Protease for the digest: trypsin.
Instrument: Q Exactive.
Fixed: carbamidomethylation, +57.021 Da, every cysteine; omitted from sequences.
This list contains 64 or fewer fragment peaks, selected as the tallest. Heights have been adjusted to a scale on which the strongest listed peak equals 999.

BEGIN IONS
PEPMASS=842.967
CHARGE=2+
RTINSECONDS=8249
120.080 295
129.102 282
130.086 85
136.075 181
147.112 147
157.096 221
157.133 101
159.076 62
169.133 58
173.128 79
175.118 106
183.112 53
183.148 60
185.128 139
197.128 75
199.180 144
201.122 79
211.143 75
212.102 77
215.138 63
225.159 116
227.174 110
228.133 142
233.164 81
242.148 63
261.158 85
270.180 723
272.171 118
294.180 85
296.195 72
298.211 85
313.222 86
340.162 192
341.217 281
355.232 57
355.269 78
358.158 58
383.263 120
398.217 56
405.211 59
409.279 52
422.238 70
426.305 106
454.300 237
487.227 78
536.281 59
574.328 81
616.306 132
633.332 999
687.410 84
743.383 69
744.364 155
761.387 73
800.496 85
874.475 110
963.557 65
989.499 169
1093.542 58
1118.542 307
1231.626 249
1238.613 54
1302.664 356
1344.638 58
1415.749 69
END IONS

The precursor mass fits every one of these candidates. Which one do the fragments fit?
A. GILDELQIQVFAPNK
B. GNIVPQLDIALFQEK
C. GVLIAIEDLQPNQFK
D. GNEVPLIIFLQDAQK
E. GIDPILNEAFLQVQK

C, sequence GVLIAIEDLQPNQFK. Matched b and y ion counts: 2 for A, 1 for B, 16 for C, 1 for D and 1 for E.

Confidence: 0.99
Peak annotations: 633.332 y5, 270.180 b3, 1302.664 y11, 1118.542 y9, 120.080 immonium F, 129.102 a2, 1231.626 y10, 454.300 b5, 157.096 b2, 340.162 int(QPN), 989.499 y8, 744.364 y6-NH3, 147.112 y1, 199.180 int(LI-CO), 185.128 int(IA), 616.306 y5-NH3, 383.263 b4, 227.174 int(LI), 874.475 y7, 426.305 a5, 157.133 int(IA-CO), 130.086 y1-NH3, 298.211 int(LIA), 294.180 y2, 355.269 a4, 487.227 int(PNQF), 212.102 int(PN), 761.387 y6, 422.238 y3, 1415.749 y12, 242.148 int(LQ), 405.211 y3-NH3, 536.281 y4, 358.158 int(IED)
Looks chimeric with: FIHLLHSEDPDQQYLILNTAR (3+), giving 175.118 y1, 261.158 b2, 398.217 b3, 574.328 y5, 687.410 y6, 800.496 y7, 963.557 y8